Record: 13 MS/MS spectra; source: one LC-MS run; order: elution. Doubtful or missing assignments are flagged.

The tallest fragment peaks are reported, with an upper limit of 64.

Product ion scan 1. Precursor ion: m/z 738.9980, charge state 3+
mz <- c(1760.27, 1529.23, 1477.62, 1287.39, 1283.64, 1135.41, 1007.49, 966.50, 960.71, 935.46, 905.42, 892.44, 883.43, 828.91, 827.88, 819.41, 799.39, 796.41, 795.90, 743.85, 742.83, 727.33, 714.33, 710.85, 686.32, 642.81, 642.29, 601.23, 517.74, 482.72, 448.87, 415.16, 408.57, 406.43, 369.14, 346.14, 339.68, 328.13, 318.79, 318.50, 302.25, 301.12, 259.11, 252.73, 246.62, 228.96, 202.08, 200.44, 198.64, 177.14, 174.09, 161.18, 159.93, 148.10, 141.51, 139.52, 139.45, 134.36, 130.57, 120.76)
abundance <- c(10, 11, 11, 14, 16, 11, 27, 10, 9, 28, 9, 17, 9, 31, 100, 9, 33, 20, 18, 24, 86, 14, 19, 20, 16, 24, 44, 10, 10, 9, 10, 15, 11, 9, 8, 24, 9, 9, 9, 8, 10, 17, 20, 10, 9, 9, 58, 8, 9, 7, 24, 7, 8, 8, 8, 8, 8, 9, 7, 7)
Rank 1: NSGSSQGLGGSPGSHSHTTM[Oxidation]ANK
How sure: 0.90
Mods: oxidation on M20
Peak labels: y17^2 = 827.88; y15^2 = 742.83; b2 = 202.08; y12^2 = 642.29; b4 = 346.14; a2 = 174.09; b3 = 259.11; y14^2 = 714.33; b5-H2O = 415.16; b7-NH3 = 601.23; y8 = 905.42; b4-H2O = 328.13

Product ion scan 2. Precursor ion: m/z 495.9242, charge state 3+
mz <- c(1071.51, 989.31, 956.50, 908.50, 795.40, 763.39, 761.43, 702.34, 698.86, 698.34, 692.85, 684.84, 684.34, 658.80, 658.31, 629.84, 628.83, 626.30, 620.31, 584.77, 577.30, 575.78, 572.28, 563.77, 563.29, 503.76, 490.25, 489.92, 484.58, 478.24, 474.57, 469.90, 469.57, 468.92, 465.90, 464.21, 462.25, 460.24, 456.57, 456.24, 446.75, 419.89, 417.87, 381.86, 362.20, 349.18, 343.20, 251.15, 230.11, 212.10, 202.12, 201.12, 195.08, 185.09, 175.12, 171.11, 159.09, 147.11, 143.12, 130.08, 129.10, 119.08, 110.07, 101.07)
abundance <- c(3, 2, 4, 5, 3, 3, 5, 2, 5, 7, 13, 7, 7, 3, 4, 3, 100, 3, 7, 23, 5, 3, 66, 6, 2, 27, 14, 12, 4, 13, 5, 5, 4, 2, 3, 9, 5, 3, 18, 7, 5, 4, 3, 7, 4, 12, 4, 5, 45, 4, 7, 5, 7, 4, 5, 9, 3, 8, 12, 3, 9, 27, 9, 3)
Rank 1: TQLHSRWLDSSR
How sure: 0.99
Mods: none
Source protein: Fermitin family homolog 3 (FERMT3, Q86UX7)
Peak labels: y10^2 = 628.83; y9^2 = 572.28; b2 = 230.11; y8^2 = 503.76; parent-NH3^3 = 490.25; y11^2 = 692.85; y3 = 349.18; parent-H2O^3 = 489.92; y4 = 464.21; imm(H) = 110.07; y9^3 = 381.86; y11-NH3^2 = 684.34; y11-NH3^2+i = 684.84; a2 = 202.12; y10-NH3^2 = 620.31; y9-NH3^2 = 563.77; b4-H2O = 462.25; y1 = 175.12; y5 = 577.30; int. LH = 251.15; b2-H2O = 212.10; b6^2 = 362.20; b3 = 343.20; imm(Q) = 101.07; y7^2 = 460.24; imm(W) = 159.09

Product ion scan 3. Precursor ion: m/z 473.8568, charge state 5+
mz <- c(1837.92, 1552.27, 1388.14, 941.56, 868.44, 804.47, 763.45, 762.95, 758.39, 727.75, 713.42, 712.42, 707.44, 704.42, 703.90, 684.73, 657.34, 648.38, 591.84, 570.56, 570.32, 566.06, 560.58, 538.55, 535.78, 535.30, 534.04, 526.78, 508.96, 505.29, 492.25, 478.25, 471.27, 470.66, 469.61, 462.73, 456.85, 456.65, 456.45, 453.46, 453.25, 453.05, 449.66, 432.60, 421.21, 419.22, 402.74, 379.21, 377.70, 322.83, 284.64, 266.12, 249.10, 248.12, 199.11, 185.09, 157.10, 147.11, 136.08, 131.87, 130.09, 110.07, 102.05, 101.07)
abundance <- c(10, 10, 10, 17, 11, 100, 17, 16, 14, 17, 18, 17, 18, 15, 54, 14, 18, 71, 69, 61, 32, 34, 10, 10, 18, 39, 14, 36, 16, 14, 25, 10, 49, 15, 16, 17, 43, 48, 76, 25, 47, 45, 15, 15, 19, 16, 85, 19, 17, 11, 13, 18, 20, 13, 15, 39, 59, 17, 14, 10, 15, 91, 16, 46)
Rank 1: SPEQRATATQLLQHPFVRSAK
How sure: 0.90
Mods: none
Source protein: Serine/threonine-protein kinase 4 (STK4, Q13043)
Peak labels: y7 = 804.47; imm(H) = 110.07; y7^2 = 402.74; y20^5 = 456.45; y11^2 = 648.38; y10^2 = 591.84; a2 = 157.10; y12-NH3^2 = 703.90; y8^2 = 471.27; y20^5+i = 456.65; imm(Q) = 101.07; y20^5+2i = 456.85; b2 = 185.09; y9^2 = 535.30; y9-NH3^2 = 526.78; b8^2 = 421.21; int. LQH = 379.21; int. QH = 266.12; y12^2 = 712.42; y1 = 147.11; b9-H2O^2 = 462.73; y13^3 = 508.96; imm(E) = 102.05; y11^3 = 432.60; y1-NH3 = 130.09

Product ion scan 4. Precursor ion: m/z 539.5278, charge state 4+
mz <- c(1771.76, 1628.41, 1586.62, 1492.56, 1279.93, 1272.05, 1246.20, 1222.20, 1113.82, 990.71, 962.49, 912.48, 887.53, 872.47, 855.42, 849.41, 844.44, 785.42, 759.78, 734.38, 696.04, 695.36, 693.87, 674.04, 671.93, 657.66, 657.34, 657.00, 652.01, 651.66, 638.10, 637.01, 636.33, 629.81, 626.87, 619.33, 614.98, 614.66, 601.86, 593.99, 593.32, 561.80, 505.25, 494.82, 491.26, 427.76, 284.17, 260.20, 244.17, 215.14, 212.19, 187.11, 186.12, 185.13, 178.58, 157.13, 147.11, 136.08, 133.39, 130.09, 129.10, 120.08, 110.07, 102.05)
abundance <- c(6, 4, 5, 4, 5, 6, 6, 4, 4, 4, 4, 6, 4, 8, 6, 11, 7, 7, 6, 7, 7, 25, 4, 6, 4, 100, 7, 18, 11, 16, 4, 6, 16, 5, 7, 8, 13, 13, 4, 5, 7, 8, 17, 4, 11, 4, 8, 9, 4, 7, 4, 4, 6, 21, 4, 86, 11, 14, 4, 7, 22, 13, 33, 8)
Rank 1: AIEIRSVETGHLDGVFM[Oxidation]HK
How sure: 0.90
Mods: oxidation on M17
Peak labels: y17^3 = 657.66; a2 = 157.13; imm(H) = 110.07; y18^3 = 695.36; y1-H2O = 129.10; b2 = 185.13; y16^3 = 614.66; imm(F) = 120.08; b9-H2O^2 = 491.26; y1 = 147.11; imm(E) = 102.05; y2 = 284.17; y1-NH3 = 130.09; y16-H2O^2 = 912.48; y8 = 962.49

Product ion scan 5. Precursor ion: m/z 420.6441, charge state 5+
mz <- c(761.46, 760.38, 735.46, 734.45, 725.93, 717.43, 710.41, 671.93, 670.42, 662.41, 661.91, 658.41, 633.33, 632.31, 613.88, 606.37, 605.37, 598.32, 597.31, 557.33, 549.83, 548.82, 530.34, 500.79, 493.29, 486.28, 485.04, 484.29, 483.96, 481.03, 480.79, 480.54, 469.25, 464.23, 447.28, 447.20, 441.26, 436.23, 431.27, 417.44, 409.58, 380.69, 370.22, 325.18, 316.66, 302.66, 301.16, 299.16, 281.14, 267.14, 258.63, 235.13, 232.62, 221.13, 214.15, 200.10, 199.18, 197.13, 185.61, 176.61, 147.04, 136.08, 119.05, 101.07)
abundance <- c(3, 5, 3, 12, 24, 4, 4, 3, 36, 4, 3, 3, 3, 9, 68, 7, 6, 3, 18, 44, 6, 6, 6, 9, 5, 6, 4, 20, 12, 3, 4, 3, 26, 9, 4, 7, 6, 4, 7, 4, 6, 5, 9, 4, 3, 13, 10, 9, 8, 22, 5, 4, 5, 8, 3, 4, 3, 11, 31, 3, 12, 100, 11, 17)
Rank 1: YGRSPAQILLRWQVQRK
How sure: 0.99
Mods: none
Source protein: Aldo-keto reductase family 1 member A1 (AKR1A1, P14550)
Peak labels: imm(Y) = 136.08; y9^2 = 613.88; y8^2 = 557.33; y10^2 = 670.42; y11-NH3^2 = 725.93; imm(Q) = 101.07; y11^2 = 734.45; int. GRS = 301.16; b6 = 632.31; b4 = 464.23; y7^2 = 500.79; b5^2 = 281.14; y3 = 431.27; b4-NH3 = 447.20; y9^3 = 409.58; y4 = 530.34; y8-NH3^2 = 548.82; y9-NH3^2 = 605.37; b7 = 760.38; b7^2 = 380.69; b4^2 = 232.62; y10^3 = 447.28; int. AQ = 200.10; a4 = 436.23; b6^2 = 316.66; y10-NH3^2 = 661.91; y12-NH3^2 = 761.46; y5 = 658.41

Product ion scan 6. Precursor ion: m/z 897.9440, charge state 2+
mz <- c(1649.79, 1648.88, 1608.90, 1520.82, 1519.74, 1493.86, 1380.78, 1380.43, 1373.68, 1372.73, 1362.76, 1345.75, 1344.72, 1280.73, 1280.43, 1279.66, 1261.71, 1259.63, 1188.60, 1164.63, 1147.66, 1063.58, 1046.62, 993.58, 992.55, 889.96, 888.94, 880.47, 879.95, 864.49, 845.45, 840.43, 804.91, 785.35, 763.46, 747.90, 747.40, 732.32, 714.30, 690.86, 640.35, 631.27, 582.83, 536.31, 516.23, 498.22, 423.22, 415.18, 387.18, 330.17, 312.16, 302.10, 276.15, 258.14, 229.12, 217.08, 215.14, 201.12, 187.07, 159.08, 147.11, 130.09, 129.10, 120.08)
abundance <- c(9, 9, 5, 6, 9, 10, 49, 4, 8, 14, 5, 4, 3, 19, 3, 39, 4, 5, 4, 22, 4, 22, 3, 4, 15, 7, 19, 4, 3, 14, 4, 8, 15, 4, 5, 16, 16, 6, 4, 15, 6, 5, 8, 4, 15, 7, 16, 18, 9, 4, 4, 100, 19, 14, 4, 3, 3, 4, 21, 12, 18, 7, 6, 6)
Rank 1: DADLTDTAQTRALFEK
How sure: 0.99
Mods: none
Source protein: GDP-L-fucose synthase (GFUS, Q13630)
Peak labels: b3 = 302.10; y11 = 1279.66; y9 = 1063.58; y10 = 1164.63; b2 = 187.07; parent-H2O^2 = 888.94; y2 = 276.15; b4 = 415.18; y1 = 147.11; y3 = 423.22; y13^2+i = 747.90; y13^2 = 747.40; y8 = 992.55; y12^2 = 690.86; b5 = 516.23; y14^2 = 804.91; y7 = 864.49; y2-H2O = 258.14; a2 = 159.08; a4 = 387.18; b14 = 1519.74; y15^2 = 840.43; y1-NH3 = 130.09; y1-H2O = 129.10; imm(F) = 120.08; int. DL = 229.12; int. DLT = 330.17; int. DL-CO = 201.12; int. LT = 215.14; int. TD = 217.08

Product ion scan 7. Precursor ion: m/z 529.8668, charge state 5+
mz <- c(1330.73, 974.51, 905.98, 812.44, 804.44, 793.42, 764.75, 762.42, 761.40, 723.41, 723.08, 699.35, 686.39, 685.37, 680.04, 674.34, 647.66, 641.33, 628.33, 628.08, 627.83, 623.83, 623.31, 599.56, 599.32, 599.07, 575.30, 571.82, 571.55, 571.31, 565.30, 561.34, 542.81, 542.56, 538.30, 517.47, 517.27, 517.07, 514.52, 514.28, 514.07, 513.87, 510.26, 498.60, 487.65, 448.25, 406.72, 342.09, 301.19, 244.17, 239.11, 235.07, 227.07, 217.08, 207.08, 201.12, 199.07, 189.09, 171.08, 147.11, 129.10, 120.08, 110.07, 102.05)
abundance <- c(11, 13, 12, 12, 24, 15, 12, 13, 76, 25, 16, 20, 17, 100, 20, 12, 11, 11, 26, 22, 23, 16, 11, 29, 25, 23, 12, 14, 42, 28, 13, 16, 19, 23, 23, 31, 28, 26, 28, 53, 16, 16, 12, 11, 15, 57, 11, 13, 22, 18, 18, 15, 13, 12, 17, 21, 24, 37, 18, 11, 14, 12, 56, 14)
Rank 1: M[Oxidation]SEDLPYEVRRAQEINHLFGPK
How sure: 0.90
Mods: oxidation on M1
Source protein: Aspartoacylase (ASPA, P45381)
Peak labels: y17^3 = 685.37; y19^3 = 761.40; y4 = 448.25; imm(H) = 110.07; parent-CH4SO^5+2i = 517.47; parent-CH4SO^5+i = 517.27; parent-CH4SO^5 = 517.07; y3 = 301.19; b2-CH4SO = 171.08; y2 = 244.17; a2 = 207.08; y5 = 561.34; b2 = 235.07; y1-H2O = 129.10; imm(E) = 102.05; y7 = 812.44; imm(F) = 120.08; y7^2 = 406.72; y1 = 147.11

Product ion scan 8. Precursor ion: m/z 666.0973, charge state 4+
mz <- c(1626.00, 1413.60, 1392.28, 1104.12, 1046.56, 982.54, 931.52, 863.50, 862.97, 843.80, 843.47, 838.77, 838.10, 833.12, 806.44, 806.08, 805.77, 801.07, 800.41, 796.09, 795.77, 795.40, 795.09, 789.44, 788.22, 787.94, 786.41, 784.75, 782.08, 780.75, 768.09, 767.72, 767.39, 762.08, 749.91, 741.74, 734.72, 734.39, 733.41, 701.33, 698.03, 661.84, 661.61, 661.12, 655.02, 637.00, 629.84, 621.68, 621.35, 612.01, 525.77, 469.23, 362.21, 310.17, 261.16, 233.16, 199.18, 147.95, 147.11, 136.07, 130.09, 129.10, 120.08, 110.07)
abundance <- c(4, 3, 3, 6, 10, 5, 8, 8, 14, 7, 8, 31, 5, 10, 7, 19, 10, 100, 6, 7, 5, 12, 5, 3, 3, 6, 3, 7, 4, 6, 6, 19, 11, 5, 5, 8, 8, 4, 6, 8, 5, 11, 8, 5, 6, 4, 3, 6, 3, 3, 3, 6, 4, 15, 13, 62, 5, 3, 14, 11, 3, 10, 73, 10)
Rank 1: FLTVLC[Carbamidomethyl]SRNRNHLLHVFDEYK
How sure: 0.90
Mods: carbamidomethylation on C6
Source protein: Annexin A4 (ANXA4, P09525)
Peak labels: y19^3 = 801.07; imm(F) = 120.08; a2 = 233.16; y20^3 = 838.77; y18^3+i = 767.72; y2 = 310.17; y1 = 147.11; b14^2 = 862.97; b2 = 261.16; parent-NH3^4 = 661.84; imm(Y) = 136.07; y18^3 = 767.39; y1-H2O = 129.10; imm(H) = 110.07; b15^2 = 931.52; b19^3 = 784.75; b13^2 = 806.44; y7^2 = 469.23; b15^3+i = 621.68; b3 = 362.21; b6 = 734.39; y1-NH3 = 130.09; b15^3 = 621.35; y8^2 = 525.77

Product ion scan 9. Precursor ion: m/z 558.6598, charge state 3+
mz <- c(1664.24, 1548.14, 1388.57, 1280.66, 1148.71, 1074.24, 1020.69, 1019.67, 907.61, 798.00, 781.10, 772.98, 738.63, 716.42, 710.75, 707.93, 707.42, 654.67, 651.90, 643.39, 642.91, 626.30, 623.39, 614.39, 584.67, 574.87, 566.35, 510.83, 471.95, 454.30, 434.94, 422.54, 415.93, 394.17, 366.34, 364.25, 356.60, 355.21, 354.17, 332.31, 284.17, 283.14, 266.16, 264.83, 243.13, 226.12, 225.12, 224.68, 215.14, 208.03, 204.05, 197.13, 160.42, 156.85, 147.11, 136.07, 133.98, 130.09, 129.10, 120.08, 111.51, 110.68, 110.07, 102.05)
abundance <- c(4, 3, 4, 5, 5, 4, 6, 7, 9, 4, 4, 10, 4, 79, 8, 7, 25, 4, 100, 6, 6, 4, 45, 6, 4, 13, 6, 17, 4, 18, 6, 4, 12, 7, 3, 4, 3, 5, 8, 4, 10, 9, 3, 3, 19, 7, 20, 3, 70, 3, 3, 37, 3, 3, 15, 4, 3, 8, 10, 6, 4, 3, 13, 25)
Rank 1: ELEGPQIAVRLLAHK
How sure: 0.99
Mods: none
Source protein: ADP-ribosylation factor-binding protein GGA3 (GGA3, Q9NZ52)
Peak labels: y12^2 = 651.90; y13^2 = 716.42; a2 = 215.14; y11^2 = 623.39; a1 = 102.05; y13-H2O^2 = 707.42; b2-H2O = 225.12; b2 = 243.13; y8^2 = 454.30; y9^2 = 510.83; y1 = 147.11; imm(H) = 110.07; y10^2 = 574.87; y1-H2O = 129.10; y2 = 284.17; int. GPQ = 283.14; y1-NH3 = 130.09; b3-H2O = 354.17; int. PQ = 226.12; y12-NH3^2 = 643.39; y10-NH3^2 = 566.35; y12^3 = 434.94; y10 = 1148.71; y3 = 355.21; y2-H2O = 266.16

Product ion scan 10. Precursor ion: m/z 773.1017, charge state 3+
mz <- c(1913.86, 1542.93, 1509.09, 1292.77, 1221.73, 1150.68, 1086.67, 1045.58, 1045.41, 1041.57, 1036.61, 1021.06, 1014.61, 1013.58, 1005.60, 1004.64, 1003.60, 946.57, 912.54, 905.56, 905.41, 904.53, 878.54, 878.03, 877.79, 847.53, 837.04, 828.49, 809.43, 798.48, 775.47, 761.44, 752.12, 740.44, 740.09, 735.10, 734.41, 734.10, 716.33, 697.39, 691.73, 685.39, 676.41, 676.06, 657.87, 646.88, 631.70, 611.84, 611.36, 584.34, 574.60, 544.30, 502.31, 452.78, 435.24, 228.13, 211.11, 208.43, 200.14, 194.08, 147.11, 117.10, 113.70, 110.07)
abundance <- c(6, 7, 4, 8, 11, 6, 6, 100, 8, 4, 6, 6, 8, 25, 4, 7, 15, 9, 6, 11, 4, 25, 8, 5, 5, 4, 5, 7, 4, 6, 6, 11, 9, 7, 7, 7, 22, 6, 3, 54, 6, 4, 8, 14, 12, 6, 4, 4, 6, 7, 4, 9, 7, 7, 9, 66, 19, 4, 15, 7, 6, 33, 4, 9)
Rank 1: VQPTHVIHLAAM[Oxidation]VGGLFRNIK
How sure: 0.90
Mods: oxidation on M12
Source protein: GDP-L-fucose synthase (GFUS, Q13630)
Peak labels: y19^2 = 1045.58; b2 = 228.13; y8 = 904.53; b2-NH3 = 211.11; y9 = 1003.60; a2 = 200.14; b12^2 = 657.87; int. PTHV = 435.24; imm(H) = 110.07; y16^2+i = 878.54; y15^2 = 828.49; b11^2 = 584.34; y9^2 = 502.31; y8^2 = 452.78; y11^2 = 611.36; b19-NH3^2 = 1021.06; y1 = 147.11; y16^2 = 878.03; y7 = 847.53

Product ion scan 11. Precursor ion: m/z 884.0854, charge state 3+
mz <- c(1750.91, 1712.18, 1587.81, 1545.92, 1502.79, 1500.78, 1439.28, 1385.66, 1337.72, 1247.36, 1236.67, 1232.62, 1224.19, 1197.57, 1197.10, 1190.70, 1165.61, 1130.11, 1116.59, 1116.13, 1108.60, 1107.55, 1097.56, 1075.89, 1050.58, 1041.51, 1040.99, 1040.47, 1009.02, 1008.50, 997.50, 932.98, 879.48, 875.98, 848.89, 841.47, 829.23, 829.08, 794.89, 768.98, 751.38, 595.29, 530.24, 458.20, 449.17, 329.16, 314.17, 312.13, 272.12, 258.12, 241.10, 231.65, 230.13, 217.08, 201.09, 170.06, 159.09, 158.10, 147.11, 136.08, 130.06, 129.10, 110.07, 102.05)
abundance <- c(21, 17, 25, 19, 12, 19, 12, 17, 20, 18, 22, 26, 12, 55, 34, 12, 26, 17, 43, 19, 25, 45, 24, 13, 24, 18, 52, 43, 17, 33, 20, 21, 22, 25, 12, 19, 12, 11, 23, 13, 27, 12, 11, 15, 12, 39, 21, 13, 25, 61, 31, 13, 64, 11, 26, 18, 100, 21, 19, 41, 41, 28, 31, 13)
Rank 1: WAAELSELYSYTEGPEFLM[Oxidation]NRK
How sure: 0.90
Mods: oxidation on M19
Source protein: Striatin-interacting protein 1 (STRIP1, Q5VSL9)
Peak labels: imm(W) = 159.09; a2 = 230.13; b2 = 258.12; y9 = 1107.55; y17^2 = 1040.47; imm(Y) = 136.08; b3 = 329.16; y1-H2O = 129.10; int. AAE = 272.12; int. AEL = 314.17; y1 = 147.11; b4 = 458.20; imm(E) = 102.05

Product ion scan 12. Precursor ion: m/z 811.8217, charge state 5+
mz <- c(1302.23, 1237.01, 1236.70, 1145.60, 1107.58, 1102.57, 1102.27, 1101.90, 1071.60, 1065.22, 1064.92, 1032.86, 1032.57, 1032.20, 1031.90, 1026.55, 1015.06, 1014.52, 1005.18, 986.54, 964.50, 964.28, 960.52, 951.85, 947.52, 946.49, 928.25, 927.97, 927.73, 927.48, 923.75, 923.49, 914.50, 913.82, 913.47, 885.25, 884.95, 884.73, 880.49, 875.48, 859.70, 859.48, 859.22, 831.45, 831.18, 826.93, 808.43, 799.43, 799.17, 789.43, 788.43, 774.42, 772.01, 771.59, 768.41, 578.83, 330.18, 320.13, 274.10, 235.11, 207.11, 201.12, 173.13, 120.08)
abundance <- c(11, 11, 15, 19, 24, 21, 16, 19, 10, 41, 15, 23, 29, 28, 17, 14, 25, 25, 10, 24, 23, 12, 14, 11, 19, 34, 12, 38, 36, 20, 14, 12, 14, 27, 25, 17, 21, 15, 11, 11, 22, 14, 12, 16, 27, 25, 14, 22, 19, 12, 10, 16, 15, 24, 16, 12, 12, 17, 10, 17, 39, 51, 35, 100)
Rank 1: LSFGDTLQVQNIHGAFNALGGADRLTSNPLASHDYILK isolated at M+1
How sure: 0.55
Peak labels: imm(F) = 120.08; b2 = 201.12; a2 = 173.13; y8 = 946.49; y19^2 = 1014.52; y26^3 = 913.47; y31^3 = 1107.58; y36^5 = 771.59; int. FGD = 320.13; b3-H2O = 330.18; y10^2 = 578.83; y6+i = 789.43; y6 = 788.43; int. GDT = 274.10

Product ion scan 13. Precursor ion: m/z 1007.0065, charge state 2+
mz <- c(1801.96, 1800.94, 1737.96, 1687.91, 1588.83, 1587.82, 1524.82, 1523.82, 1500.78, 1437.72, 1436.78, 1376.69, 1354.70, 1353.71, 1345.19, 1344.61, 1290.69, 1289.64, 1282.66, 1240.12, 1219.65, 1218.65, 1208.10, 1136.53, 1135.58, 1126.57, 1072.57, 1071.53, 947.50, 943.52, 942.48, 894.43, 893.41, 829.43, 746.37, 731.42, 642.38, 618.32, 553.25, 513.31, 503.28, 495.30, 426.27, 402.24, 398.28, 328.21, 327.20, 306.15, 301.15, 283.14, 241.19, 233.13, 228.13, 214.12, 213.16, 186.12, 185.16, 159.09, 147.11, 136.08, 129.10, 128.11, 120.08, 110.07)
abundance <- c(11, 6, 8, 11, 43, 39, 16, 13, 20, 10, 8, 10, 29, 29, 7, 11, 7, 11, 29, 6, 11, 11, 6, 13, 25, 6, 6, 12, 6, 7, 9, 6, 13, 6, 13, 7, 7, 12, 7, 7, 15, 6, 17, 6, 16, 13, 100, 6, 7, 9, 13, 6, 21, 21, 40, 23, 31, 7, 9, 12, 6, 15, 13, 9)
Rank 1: VLNVSFAFELM[Oxidation]QDGGLEK
How sure: 0.99
Mods: oxidation on M11
Source protein: Alpha-parvin (PARVA, Q9NVD7)
Peak labels: b3 = 327.20; b2 = 213.16; a2 = 185.16; int. GGL = 228.13; b4 = 426.27; a4 = 398.28; y5 = 503.28; y8 = 893.41; imm(F) = 120.08; y7 = 746.37; y10-CH4SO = 1071.53; y6 = 618.32; y12-CH4SO = 1289.64; y1 = 147.11; y9-CH4SO = 942.48; int. NVS-H2O = 283.14; b5 = 513.31; int. NVS = 301.15; b7 = 731.42; y1-H2O = 129.10; int. SFA = 306.15; b5-H2O = 495.30

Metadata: Sampled organism(s): Homo sapiens. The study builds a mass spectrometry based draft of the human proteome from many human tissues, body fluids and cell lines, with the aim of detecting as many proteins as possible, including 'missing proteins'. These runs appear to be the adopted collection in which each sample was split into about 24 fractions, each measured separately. The protease here was trypsin. Fragment ions were generated by HCD.